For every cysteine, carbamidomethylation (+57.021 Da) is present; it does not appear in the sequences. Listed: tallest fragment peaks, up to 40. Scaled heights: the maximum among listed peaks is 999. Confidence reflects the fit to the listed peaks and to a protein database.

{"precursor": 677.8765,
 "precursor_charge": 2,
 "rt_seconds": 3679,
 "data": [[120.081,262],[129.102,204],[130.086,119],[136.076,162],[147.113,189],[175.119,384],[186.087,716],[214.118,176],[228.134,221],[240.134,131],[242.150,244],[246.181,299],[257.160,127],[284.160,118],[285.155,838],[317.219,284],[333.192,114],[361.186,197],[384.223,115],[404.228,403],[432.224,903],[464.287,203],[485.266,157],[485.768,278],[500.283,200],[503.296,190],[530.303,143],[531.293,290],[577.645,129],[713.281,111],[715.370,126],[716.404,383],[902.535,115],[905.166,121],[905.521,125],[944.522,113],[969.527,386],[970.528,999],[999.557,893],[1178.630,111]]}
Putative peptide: GAINPSVSVLQNR
Assignment confidence: 90%
Also possible: none
PTMs: none
Chemical formula: C57H99N19O19
Calculated monoisotopic mass: 1353.7365 Da
Mass error: +1.5 ppm
Matched intensity: 20%
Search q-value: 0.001
From protein: Uncharacterized protein (A0A0F7SF75)
Location: 109-121
Taxon: Phaffia rhodozyma
Residues the ladder does not order: G1-I3, P5-V7, S8-V9, L10-N12
Identified fragments: 175.119 [y(1)], 530.303 [y(4)], 716.404 [y(6)], 999.557 [y(9)], 500.283 [y(9)^2], 242.150 [b(3)]

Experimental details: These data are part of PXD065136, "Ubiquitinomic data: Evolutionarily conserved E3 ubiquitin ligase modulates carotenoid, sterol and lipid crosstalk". The sample was obtained from Phaffia rhodozyma. Sample details: strain: CBS 6938; genotype: wild type; material: cells; time: 12 h culture; extract: K-ε-GG ubiquitin remnant peptide enrichment. Proteolytic enzyme: trypsin. Instrument and fragmentation method: Q Exactive HF-X, HCD.